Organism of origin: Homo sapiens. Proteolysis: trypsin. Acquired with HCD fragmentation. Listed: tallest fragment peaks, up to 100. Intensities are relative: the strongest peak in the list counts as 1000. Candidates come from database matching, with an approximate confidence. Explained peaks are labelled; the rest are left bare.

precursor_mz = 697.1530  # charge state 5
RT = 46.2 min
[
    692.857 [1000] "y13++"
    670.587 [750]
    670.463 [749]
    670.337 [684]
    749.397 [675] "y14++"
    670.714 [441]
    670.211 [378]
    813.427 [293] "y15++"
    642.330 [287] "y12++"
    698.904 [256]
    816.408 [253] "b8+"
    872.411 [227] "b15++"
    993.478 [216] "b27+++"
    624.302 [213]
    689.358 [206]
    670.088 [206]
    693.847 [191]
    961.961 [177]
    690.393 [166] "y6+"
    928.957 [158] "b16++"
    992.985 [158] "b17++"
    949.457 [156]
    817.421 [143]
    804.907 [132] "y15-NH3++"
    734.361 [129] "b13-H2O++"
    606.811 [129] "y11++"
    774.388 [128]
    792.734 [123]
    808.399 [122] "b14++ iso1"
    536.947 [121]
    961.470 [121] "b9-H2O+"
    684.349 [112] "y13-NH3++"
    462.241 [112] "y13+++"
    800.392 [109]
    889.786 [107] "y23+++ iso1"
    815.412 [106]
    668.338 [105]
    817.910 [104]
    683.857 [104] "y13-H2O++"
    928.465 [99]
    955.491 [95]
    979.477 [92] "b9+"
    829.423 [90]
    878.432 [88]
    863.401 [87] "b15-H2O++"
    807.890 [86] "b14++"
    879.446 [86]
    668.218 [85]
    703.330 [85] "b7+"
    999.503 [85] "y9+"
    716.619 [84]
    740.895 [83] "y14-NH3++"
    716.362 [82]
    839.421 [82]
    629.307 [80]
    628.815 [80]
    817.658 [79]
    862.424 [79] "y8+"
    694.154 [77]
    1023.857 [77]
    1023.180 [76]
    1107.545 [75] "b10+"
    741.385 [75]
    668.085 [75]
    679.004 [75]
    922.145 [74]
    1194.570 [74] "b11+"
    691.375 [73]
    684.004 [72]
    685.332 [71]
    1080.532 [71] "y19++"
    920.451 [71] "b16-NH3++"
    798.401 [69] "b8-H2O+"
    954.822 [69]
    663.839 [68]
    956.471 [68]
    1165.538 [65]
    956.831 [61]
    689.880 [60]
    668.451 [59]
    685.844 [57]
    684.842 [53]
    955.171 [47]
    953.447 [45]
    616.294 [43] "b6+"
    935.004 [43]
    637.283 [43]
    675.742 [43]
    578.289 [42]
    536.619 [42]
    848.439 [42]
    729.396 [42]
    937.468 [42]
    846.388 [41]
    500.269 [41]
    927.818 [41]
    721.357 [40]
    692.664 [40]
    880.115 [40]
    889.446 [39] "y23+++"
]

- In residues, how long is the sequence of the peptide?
  It contains 31 residues.

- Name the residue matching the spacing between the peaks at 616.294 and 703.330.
  With a residue mass of 87.032, serine (S) matches the gap of 87.036.

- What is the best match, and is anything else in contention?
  {"SKAEAESLYQSKYEELQITAGRHGDSVRNSK": "almost certain"}

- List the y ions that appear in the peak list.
  y6, y8, y9, y11, y12, y13, y14, y15, y19 and y23.